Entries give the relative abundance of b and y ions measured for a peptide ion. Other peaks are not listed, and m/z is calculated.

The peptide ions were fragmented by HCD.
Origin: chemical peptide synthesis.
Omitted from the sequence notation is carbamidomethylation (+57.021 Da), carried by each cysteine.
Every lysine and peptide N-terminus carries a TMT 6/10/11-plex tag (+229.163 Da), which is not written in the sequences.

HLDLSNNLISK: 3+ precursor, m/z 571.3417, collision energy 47
184.118 5 b1²⁺
240.660 3 b2²⁺
298.174 88 b3²⁺
354.716 11 b4²⁺
367.229 72 b1
376.276 32 y1
398.232 7 b5²⁺
455.253 5 b6²⁺
463.308 100 y2
480.313 20 b2
576.392 35 y3
595.340 84 b3
689.476 2 y4
708.424 10 b4
795.456 4 b5
909.499 5 b6
1023.542 2 b7

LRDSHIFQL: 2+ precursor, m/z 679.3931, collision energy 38
132.102 2 y1
260.160 8 y2
343.254 2 b1
351.211 4 b4²⁺
407.229 4 y3
419.740 100 b5²⁺
476.282 81 b6²⁺
499.355 3 b2
549.817 59 b7²⁺
613.846 39 b8²⁺
657.372 2 y5
701.414 4 b4
744.404 2 y6
838.473 36 b5
951.557 10 b6
1015.532 2 y8
1098.626 5 b7

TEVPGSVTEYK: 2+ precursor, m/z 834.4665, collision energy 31
331.218 10 b1
376.276 13 y1
460.260 59 b2
539.339 19 y2
555.306 6 y8²⁺
559.329 92 b3
604.840 2 y9²⁺
656.382 3 b4
668.382 5 y3
713.403 3 b5
769.429 13 y4
800.435 5 b6
868.498 5 y5
899.504 7 b7
955.530 4 y6
1000.551 3 b8
1012.551 6 y7
1109.604 100 y8
1129.594 9 b9
1208.672 12 y9
1292.657 3 b10
1337.715 7 y10

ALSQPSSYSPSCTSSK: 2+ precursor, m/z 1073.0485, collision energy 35
301.207 50 b1
376.276 23 y1
414.291 47 b2
463.308 17 y2
501.323 50 b3
550.340 17 y3
629.382 100 b4
651.387 13 y4
758.861 10 y12²⁺
811.418 10 y5
813.467 10 b6
898.450 7 y6
900.499 17 b7
995.503 70 y7
1063.562 17 b8
1082.535 37 y8
1150.594 27 b9
1245.598 13 y9
1332.630 13 y10
1419.662 7 y11
1516.715 80 y12
1731.806 7 y14

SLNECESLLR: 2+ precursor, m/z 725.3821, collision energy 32
175.119 100 y1
288.203 12 y2
317.202 45 b1
401.287 7 y3
430.286 23 b2
488.319 52 y4
544.329 30 b3
617.362 7 y5
673.372 50 b4
777.392 32 y6
833.402 23 b5
906.435 12 y7
962.445 46 b6
1020.478 35 y8
1049.477 63 b7
1133.562 35 y9
1162.561 49 b8

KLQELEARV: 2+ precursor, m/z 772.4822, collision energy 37
274.187 9 y2
345.224 100 y3
474.267 4 y4
479.310 40 b4²⁺
535.852 22 b5²⁺
600.374 55 b6²⁺
635.892 25 b7²⁺
700.512 8 b2
713.943 25 b8²⁺
716.394 5 y6
828.571 9 b3
844.452 9 y7
957.613 30 b4
1070.697 14 b5
1199.740 32 b6
1270.777 10 b7

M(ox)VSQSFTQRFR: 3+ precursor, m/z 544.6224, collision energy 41
175.119 100 y1
239.648 4 y3²⁺
303.677 15 y4²⁺
322.187 38 y2
354.201 7 y5²⁺
377.206 23 b1
427.735 13 y6²⁺
471.251 10 y7²⁺
476.274 17 b2
478.288 6 y3
535.281 20 y8²⁺
578.797 26 y9²⁺
606.347 10 y4
628.331 47 y10²⁺
655.840 8 b9²⁺
691.365 53 b4
778.397 7 b5
854.463 6 y6
925.465 33 b6
941.495 9 y7
1069.554 3 y8
1156.586 5 y9
1255.654 5 y10

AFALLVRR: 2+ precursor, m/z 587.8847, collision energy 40
175.119 100 y1
301.207 21 b1
331.220 2 y2
430.288 1 y3
448.276 16 b2
500.829 7 b7²⁺
519.313 35 b3
543.373 2 y4
632.397 54 b4
656.457 2 y5
727.494 2 y6
745.481 43 b5
844.549 18 b6
874.562 3 y7

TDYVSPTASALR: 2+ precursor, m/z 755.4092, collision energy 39
175.119 69 y1
288.203 6 y2
331.218 17 b1
359.240 5 y3
446.245 100 b2
517.309 8 y5
609.308 46 b3
618.357 2 y6
708.377 43 b4
715.410 24 y7
795.409 58 b5
802.442 27 y8
901.510 17 y9
993.509 7 b7
1064.573 44 y10
1151.578 4 b9
1179.600 11 y11
1222.615 4 b10

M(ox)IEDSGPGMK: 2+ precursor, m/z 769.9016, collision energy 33
376.276 48 y1
377.206 37 b1
490.290 13 b2
507.316 9 y2
564.338 4 y3
619.332 10 b3
661.390 38 y4
718.412 38 y5
734.359 43 b4
805.444 100 y6
821.391 7 b5
878.413 8 b6
920.471 22 y7
1032.487 3 b8
1049.513 18 y8
1162.598 18 y9

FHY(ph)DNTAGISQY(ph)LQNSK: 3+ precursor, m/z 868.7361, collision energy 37
376.276 100 y1
377.239 15 b1
436.681 19 b4²⁺
463.308 68 y2
493.702 42 b5²⁺
514.298 33 b2
544.226 48 b6²⁺
577.351 96 y3
579.745 23 b7²⁺
608.255 72 b8²⁺
705.409 65 y4
757.327 11 b3
818.493 41 y5
872.354 27 b4
986.397 20 b5
1061.523 17 y6
1087.445 9 b6
1158.482 11 b7
1215.503 25 b8
1276.614 17 y8
1328.587 15 b9